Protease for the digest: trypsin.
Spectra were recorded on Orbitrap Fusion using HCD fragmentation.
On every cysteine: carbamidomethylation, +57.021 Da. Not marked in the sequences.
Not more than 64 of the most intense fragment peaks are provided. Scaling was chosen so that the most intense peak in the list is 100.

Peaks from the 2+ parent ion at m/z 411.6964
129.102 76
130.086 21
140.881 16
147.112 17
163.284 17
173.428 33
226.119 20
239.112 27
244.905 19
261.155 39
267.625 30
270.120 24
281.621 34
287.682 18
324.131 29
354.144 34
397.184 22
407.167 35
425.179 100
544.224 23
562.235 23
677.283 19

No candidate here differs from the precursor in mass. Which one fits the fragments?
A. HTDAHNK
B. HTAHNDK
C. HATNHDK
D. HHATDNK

Choice A, HTDAHNK.

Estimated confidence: 99%
Peaks accounted for: {"b4+": 425.179, "y1-H2O+": 129.102, "y2+": 261.155, "b4-H2O+": 407.167, "b5++": 281.621, "b3+": 354.144, "internal DAH": 324.131, "b2+": 239.112, "b5-H2O+": 544.224, "b5+": 562.235, "a4+": 397.184, "y1-NH3+": 130.086, "y1+": 147.112}